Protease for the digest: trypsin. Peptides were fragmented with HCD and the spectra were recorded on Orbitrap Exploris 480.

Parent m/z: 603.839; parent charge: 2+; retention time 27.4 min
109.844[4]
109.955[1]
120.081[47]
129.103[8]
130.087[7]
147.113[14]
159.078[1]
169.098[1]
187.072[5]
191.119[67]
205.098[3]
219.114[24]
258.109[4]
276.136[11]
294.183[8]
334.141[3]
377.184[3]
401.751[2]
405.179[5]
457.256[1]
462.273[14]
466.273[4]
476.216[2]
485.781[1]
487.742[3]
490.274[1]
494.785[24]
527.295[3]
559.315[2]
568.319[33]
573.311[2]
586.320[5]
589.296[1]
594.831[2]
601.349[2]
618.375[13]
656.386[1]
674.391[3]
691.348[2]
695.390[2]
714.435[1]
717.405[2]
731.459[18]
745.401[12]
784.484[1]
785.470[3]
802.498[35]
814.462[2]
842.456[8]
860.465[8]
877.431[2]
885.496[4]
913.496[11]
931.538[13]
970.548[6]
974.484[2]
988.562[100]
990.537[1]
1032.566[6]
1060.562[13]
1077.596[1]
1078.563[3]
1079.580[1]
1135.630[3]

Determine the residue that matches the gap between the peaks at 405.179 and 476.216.
Observed 71.037, residue mass 71.037, matched to alanine (A).

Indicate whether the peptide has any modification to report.
No modification to report.

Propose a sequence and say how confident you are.
AFGEALRPAFK - 0.99

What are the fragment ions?
988.562  y9
191.119  a2
120.081  immonium F
802.498  y7
568.319  y10^2
494.785  y9^2
219.114  b2
731.459  y6
462.273  y4
147.113  y1
618.375  y5
931.538  y8
1060.562  b10
745.401  b7
276.136  b3
913.496  b9
129.103  y1-18
842.456  b8
294.183  y2
130.087  y1-17
1032.566  a10
970.548  y9-18
405.179  b4
187.072  internal-GE
258.109  internal-GEA
885.496  a9
466.273  y8^2
377.184  a4
1135.630  y10
334.141  internal-FGE
205.098  internal-FG
785.470  y7-17
476.216  b5
401.751  y7^2
559.315  y10-18^2
717.405  a7
814.462  a8
601.349  y5-17
594.831  precursor-18^2
159.078  internal-GE-28
589.296  b6
714.435  y6-17
169.098  internal-PA
485.781  y9-18^2

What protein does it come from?
Serine hydroxymethyltransferase (glyA, Q72CT0, Nitratidesulfovibrio vulgaris), residues 269 to 279.

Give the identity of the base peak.
m/z 988.562 = y9; the last 9 residues (GEALRPAFK), charge 1+.